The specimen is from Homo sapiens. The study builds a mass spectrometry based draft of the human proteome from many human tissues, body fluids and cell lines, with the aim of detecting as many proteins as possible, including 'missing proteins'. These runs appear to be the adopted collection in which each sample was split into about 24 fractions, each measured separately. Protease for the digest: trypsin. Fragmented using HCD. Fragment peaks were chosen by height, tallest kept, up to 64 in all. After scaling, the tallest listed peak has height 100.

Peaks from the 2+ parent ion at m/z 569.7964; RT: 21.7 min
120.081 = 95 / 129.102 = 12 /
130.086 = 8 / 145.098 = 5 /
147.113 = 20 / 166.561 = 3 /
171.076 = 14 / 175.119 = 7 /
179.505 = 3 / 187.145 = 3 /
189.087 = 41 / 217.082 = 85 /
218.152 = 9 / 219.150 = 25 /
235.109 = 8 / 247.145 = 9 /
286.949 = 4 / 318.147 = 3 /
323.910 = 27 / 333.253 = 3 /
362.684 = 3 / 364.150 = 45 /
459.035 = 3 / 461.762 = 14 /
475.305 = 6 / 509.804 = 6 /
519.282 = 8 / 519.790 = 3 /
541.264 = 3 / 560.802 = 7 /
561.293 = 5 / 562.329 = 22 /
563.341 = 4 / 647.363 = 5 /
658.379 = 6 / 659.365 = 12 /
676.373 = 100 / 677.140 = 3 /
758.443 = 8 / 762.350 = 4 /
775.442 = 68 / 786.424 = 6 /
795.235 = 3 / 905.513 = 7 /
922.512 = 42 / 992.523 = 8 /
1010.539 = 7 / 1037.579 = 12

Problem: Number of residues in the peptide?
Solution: Length: 10 residues.

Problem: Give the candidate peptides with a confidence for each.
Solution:
* TDFVNSRTAK (firm)

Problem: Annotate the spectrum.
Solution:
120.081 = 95 immonium F / 129.102 = 12 y1-H2O /
130.086 = 8 y1-NH3 / 145.098 = 5 n/a /
147.113 = 20 y1 / 166.561 = 3 n/a /
171.076 = 14 n/a / 175.119 = 7 n/a /
179.505 = 3 n/a / 187.145 = 3 n/a /
189.087 = 41 a2 / 217.082 = 85 b2 /
218.152 = 9 y2 / 219.150 = 25 internal-FV-CO /
235.109 = 8 n/a / 247.145 = 9 internal-FV /
286.949 = 4 n/a / 318.147 = 3 n/a /
323.910 = 27 n/a / 333.253 = 3 n/a /
362.684 = 3 n/a / 364.150 = 45 b3 /
459.035 = 3 n/a / 461.762 = 14 y8++ /
475.305 = 6 y4 / 509.804 = 6 n/a /
519.282 = 8 n/a / 519.790 = 3 n/a /
541.264 = 3 n/a / 560.802 = 7 n/a /
561.293 = 5 n/a / 562.329 = 22 y5 /
563.341 = 4 n/a / 647.363 = 5 n/a /
658.379 = 6 n/a / 659.365 = 12 n/a /
676.373 = 100 y6 / 677.140 = 3 n/a /
758.443 = 8 n/a / 762.350 = 4 n/a /
775.442 = 68 y7 / 786.424 = 6 n/a /
795.235 = 3 n/a / 905.513 = 7 n/a /
922.512 = 42 y8 / 992.523 = 8 n/a /
1010.539 = 7 n/a / 1037.579 = 12 n/a

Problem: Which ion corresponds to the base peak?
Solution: At m/z 676.373 the ion is y6, which denotes the last 6 residues (NSRTAK), charge 1+.